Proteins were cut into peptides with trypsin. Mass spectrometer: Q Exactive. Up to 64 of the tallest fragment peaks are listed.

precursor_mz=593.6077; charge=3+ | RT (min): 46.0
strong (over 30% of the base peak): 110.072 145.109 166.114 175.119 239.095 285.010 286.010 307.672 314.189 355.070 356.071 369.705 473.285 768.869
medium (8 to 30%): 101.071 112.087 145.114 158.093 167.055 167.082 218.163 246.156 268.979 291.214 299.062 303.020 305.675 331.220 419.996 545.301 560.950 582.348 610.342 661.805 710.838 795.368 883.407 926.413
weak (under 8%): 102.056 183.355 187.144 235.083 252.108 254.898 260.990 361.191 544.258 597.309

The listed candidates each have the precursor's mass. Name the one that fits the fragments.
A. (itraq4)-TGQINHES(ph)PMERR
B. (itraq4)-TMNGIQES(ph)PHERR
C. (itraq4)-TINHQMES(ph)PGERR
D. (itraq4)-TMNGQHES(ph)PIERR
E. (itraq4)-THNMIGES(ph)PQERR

C - (itraq4)-TINHQMES(ph)PGERR.

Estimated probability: 99%
Assignments: 101.071 immonium Q | 102.056 immonium E | 110.072 immonium H | 112.087 immonium R-NH3 | 145.109 whole tag | 158.093 y1-NH3+ | 166.114 y2++ | 175.119 y1+ | 218.163 a1+ | 246.156 b1+ | 252.108 internal NH | 305.675 b4++ | 307.672 y5++ | 331.220 y2+ | 361.191 b5-NH3++ | 369.705 b5++ | 473.285 b3+ | 560.950 precursor-H3PO4+++ | 582.348 a4+ | 597.309 y5-NH3+ | 610.342 b4+ | 661.805 y11-H3PO4++